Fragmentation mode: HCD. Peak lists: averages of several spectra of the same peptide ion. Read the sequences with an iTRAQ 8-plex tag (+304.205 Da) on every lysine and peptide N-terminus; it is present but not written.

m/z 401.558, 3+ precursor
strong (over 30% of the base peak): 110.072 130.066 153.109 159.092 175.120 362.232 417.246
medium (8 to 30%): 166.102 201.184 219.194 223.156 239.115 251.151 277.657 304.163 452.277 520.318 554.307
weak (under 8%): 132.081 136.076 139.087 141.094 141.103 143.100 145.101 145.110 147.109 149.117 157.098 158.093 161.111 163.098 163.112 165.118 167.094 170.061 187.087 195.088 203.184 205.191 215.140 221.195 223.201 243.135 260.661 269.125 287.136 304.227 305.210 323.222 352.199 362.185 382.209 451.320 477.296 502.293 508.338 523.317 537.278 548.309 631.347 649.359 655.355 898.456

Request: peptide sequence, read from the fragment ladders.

The precursor appears at m/z 401.558 with charge 3+; its neutral mass is 1201.652 Da.

Reading the y ions from the C-terminus, with water plus a proton (19.018) as the start:
y1 175.120: +156.102 = R
y2 304.163: +129.043 = E
y3 417.246: +113.083 = L/I
y4 554.307: +137.061 = H
y5 655.355: +101.048 = T
From the final y ion to the whole peptide (MH+): 547.30 = a gap consistent with D + Q, or E + N, or G + W, after taking off the terminal +304.21

b series from the N-terminal end, starting value H+ (1.007):
b1 362.232: +361.225 = G with the terminal +304.21
b3 649.359: +287.127 = a gap consistent with M + R, or T + W

Given the precursor mass, the b ion at 362.232 and the y ion at 655.355 break bonds that are 186.08 apart: W

Assigned peptide GWTHLER, theoretical mass 1201.651 Da. Telling L from I takes more than these masses.

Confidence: 99%
Ions assigned: 175.120 y1 +R, 304.163 y2 +E, 417.246 y3 +L, 554.307 y4 +H, 277.657 y4++, 655.355 y5 +T, 362.232 b1 +G, 649.359 b3 +WT, 158.093 y1-NH3, 287.136 y2-NH3, 537.278 y4-NH3, 631.347 b3-H2O, 520.318 a2, 215.140 internal LE-CO, 223.156 internal HL-CO, 239.115 internal TH, 243.135 internal LE, 251.151 internal HL, 352.199 internal THL, 110.072 immonium H, 159.092 immonium W, 305.210 whole tag